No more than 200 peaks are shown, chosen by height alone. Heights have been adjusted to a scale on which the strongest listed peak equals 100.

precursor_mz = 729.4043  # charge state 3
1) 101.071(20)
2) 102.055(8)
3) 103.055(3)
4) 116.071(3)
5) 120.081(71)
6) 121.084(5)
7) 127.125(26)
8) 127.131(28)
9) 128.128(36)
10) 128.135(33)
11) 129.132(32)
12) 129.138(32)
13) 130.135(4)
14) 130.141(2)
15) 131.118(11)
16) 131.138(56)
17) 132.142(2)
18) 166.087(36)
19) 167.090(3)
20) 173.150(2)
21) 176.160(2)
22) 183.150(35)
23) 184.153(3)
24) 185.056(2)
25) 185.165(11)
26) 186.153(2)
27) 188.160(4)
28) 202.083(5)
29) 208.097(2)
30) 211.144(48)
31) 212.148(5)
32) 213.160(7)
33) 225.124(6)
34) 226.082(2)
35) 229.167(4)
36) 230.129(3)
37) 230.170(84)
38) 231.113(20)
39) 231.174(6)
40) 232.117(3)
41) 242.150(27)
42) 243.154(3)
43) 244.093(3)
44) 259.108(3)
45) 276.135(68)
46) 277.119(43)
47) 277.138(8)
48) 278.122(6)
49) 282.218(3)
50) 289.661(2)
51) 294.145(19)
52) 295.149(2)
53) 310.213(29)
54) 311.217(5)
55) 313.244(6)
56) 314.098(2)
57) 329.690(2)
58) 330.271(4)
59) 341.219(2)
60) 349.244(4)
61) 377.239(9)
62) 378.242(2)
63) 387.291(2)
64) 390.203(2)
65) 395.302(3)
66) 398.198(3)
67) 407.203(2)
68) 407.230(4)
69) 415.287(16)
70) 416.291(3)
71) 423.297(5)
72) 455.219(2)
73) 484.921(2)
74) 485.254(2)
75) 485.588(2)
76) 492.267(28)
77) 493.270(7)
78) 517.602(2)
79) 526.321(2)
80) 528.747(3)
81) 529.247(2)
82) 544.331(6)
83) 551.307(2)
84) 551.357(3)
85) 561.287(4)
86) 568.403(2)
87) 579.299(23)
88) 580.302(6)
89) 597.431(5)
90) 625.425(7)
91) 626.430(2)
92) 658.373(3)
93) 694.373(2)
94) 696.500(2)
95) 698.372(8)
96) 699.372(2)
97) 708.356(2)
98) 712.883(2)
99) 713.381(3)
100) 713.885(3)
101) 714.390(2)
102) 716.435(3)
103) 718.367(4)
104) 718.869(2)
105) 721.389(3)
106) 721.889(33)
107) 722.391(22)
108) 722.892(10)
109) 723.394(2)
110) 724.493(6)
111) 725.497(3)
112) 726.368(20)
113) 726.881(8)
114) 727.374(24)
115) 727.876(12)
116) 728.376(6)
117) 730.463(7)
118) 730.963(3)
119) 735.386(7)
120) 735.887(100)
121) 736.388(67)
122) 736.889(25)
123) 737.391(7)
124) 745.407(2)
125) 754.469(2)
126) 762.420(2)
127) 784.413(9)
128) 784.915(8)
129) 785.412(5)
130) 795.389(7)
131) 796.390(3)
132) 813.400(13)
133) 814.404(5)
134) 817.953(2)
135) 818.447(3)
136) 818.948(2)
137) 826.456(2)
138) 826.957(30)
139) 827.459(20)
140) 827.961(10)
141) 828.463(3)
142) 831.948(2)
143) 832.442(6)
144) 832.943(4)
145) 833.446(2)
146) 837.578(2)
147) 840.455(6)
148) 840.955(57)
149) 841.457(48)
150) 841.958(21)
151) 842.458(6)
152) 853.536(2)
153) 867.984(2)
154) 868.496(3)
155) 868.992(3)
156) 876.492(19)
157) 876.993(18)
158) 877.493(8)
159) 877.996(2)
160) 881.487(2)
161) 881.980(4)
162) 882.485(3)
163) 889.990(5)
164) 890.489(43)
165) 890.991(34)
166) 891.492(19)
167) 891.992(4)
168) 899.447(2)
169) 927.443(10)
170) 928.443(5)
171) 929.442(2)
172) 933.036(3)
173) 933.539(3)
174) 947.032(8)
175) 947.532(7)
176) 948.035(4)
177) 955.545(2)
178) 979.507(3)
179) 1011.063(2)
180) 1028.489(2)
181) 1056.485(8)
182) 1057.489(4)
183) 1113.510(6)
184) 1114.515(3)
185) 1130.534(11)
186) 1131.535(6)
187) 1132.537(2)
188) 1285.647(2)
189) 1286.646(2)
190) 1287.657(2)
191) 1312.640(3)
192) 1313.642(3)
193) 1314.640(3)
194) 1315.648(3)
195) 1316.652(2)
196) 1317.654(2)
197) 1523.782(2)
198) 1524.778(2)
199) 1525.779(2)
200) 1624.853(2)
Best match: [TMT6plex]-FDSFSNEGK[TMT6plex]PLVIQF
Confidence in the match: almost certain, 99%
Mods: a TMT 6/10/11-plex tag on the N-terminus and a TMT 6/10/11-plex tag on K9; Monoisotopic mass: 2185.1825 Da; Error: +3.9 ppm; Explained intensity: 79%; Bonds covered: 14 of 14; Organism: Oreochromis niloticus; Measured neutral mass: 2185.191 Da; Specificity: one end was not made by the enzyme; Order taken from the database: none
Fragment annotation: 166.087 (y1), 294.145 (y2), 407.230 (y3), 716.435 (y6), 377.239 (b1), 492.267 (b2), 579.299 (b3), 726.368 (b4), 813.400 (b5), 927.443 (b6), 1056.485 (b7), 1113.510 (b8), 735.887 (b9^2), 784.413 (b10^2), 840.955 (b11^2), 890.489 (b12^2), 947.032 (b13^2), 1011.063 (b14^2), 276.135 (y2-H2O), 277.119 (y2-NH3), 390.203 (y3-NH3), 561.287 (b3-H2O), 708.356 (b4-H2O), 795.389 (b5-H2O), 726.881 (b9-H2O^2), 727.374 (b9-NH3^2), 831.948 (b11-H2O^2), 832.442 (b11-NH3^2), 881.487 (b12-H2O^2), 881.980 (b12-NH3^2), 349.244 (a1), 551.307 (a3), 698.372 (a4), 899.447 (a6), 1028.489 (a7), 183.150 (internal PL-CO), 185.165 (internal LV-CO), 202.083 (internal SN), 211.144 (internal PL), 213.160 (internal LV), 226.082 (internal NE-H2O), 242.150 (internal IQ), 244.093 (internal NE), 310.213 (internal PLV), 341.219 (internal VIQ), 387.291 (internal GK[TMT6plex]-CO), 415.287 (internal GK[TMT6plex]), 423.297 (internal PLVI), 526.321 (internal EGK[TMT6plex]-H2O), 544.331 (internal EGK[TMT6plex]), 551.357 (internal PLVIQ), 568.403 (internal K[TMT6plex]PL), 625.425 (internal GK[TMT6plex]PL), 658.373 (internal NEGK[TMT6plex]), 101.071 (imm(Q)), 102.055 (imm(E)), 120.081 (imm(F)), 230.170 (tag ion), 127.125 (reporter), 127.131 (reporter), 128.128 (reporter), 128.135 (reporter), 129.132 (reporter), 129.138 (reporter), 130.135 (reporter), 130.141 (reporter), 131.138 (reporter), 121.084 (imm(F) isotope), 132.142 (reporter isotope), 167.090 (y1 isotope), 184.153 (internal PL-CO isotope), 212.148 (internal PL isotope), 231.174 (tag ion isotope), 243.154 (internal IQ isotope), 277.138 (y2-H2O isotope), 278.122 (y2-NH3 isotope), 295.149 (y2 isotope), 311.217 (internal PLV isotope), 378.242 (b1 isotope), 416.291 (internal GK[TMT6plex] isotope), 493.270 (b2 isotope), 580.302 (b3 isotope), 626.430 (internal GK[TMT6plex]PL isotope), 699.372 (a4 isotope), 727.876 (b9-NH3^2 isotope), 728.376 (b9-NH3^2 2nd isotope), 736.388 (b9^2 isotope), 736.889 (b9^2 2nd isotope), 737.391 (b9^2 3rd isotope), 784.915 (b10^2 isotope), 785.412 (b10^2 2nd isotope), 796.390 (b5-H2O isotope), 814.404 (b5 isotope), 832.943 (b11-NH3^2 isotope), 833.446 (b11-NH3^2 2nd isotope), 841.457 (b11^2 isotope), 841.958 (b11^2 2nd isotope), 842.458 (b11^2 3rd isotope), 882.485 (b12-NH3^2 isotope), 890.991 (b12^2 isotope), 891.492 (b12^2 2nd isotope), 891.992 (b12^2 3rd isotope), 928.443 (b6 isotope), 929.442 (b6 2nd isotope), 947.532 (b13^2 isotope), 948.035 (b13^2 2nd isotope), 1057.489 (b7 isotope), 1114.515 (b8 isotope)

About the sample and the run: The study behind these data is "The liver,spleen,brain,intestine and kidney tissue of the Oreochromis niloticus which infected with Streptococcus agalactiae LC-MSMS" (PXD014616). The sample originates from Oreochromis niloticus niloticus. Experimental condition: fraction: 5. Enzyme: trypsin. For these measurements the instrument was Q Exactive and fragmentation was done by HCD.